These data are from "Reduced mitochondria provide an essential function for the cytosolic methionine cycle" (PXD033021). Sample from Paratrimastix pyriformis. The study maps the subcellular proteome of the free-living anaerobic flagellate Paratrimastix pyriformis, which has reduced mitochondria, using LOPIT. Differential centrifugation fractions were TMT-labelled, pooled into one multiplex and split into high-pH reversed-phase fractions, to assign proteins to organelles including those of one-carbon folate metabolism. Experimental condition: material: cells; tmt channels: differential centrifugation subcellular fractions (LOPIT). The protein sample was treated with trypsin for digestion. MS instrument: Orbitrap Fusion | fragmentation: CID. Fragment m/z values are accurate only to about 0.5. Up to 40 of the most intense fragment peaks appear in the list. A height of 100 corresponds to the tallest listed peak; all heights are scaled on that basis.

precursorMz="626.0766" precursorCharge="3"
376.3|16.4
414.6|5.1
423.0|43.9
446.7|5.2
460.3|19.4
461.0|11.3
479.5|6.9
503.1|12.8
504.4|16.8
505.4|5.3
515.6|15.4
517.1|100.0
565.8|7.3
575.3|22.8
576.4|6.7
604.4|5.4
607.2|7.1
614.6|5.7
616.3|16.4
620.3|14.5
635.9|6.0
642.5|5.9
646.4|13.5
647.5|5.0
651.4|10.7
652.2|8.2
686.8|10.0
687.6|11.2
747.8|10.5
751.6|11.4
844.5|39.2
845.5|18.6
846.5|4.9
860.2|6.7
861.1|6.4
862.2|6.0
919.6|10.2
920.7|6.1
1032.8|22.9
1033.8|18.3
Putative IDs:
  [TMT6plex]-RLPPLLLPTAAQK[TMT6plex]: 0.99
Modified residues: a TMT 6/10/11-plex tag on the N-terminus and a TMT 6/10/11-plex tag on K13
Precursor mass error: +0.2 ppm
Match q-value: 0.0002
From protein: E3 ubiquitin-protein ligase (PAPYR_3188, A0ABQ8UN07)
Order taken from the database: R1-L6, P8-T9
Fragment assignments:
- 376.3: y1+
- 423.0: y6++
- 460.3: b6++
- 479.5: y7++
- 504.4: y2+
- 505.4: y2+ isotope
- 517.1: b7++
- 575.3: y3+
- 576.4: y3+ isotope
- 616.3: b9++
- 620.3: precursor-H2O+++
- 642.5: b10-H2O++
- 646.4: y4+
- 647.5: y4+ isotope
- 651.4: b10++
- 686.8: b11++
- 844.5: y6+
- 845.5: y6+ isotope
- 919.6: b6+
- 920.7: b6+ isotope
- 1032.8: b7+
- 1033.8: b7+ isotope